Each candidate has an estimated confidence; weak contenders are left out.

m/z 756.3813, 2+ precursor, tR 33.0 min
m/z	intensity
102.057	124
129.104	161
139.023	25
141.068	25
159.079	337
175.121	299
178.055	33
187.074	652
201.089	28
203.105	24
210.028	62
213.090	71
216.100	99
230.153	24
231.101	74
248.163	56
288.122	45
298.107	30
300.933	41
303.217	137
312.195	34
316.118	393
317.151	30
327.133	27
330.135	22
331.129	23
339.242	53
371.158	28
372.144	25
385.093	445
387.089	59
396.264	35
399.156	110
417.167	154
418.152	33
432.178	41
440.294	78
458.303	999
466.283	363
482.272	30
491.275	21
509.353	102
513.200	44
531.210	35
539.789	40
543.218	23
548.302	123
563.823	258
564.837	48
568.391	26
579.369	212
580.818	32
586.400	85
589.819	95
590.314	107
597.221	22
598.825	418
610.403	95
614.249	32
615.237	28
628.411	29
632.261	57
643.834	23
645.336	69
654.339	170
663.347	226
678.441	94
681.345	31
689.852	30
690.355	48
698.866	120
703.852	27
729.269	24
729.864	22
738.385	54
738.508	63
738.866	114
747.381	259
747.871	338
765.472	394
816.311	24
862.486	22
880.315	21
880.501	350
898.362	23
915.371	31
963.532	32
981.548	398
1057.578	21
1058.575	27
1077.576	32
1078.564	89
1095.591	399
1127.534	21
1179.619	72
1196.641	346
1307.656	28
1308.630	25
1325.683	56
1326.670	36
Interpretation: DAETNTDSVIYKR - 0.99
PTMs: none
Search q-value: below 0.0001
Residues the ladder does not order: none
Labelled peaks:
mz,ion
175.12,y1
303.22,y2
466.28,y3
579.37,y4
678.44,y5
765.47,y6
880.50,y7
981.55,y8
491.28,y8^2+
1095.59,y9
548.30,y9^2+
1196.64,y10
598.83,y10^2+
1325.68,y11
663.35,y11^2+
698.87,y12^2+
187.07,b2
316.12,b3
417.17,b4
531.21,b5
632.26,b6
862.49,y7-18
963.53,y8-18
482.27,y8-18^2+
1077.58,y9-18
1078.56,y9-17
539.79,y9-17^2+
1179.62,y10-17
589.82,y10-18^2+
590.31,y10-17^2+
654.34,y11-18^2+
690.36,y12-17^2+
298.11,b3-18
399.16,b4-18
513.20,b5-18
614.25,b6-18
615.24,b6-17
816.31,b8-18
159.08,a2
288.12,a3
747.38,parent-18^2+
747.87,parent-17^2+
201.09,int AE
203.11,int ET-28
213.09,int ET-18
216.10,int TN
231.10,int ET
317.15,int TNT
331.13,int NTD
432.18,int TNTD
102.06,E immonium

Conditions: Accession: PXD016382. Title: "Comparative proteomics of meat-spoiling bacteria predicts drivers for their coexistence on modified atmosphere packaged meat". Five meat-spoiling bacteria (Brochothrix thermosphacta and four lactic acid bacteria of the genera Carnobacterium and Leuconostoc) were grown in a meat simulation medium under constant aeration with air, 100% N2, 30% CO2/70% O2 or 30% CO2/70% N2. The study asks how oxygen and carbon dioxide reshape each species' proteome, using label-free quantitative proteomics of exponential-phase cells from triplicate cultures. Experimental condition: material: bacterial cells; medium: meat simulation medium; time: exponential growth phase. The peptides come from proteins digested with trypsin. Instrument used: Q Exactive HF-X. Fragmentation used: HCD.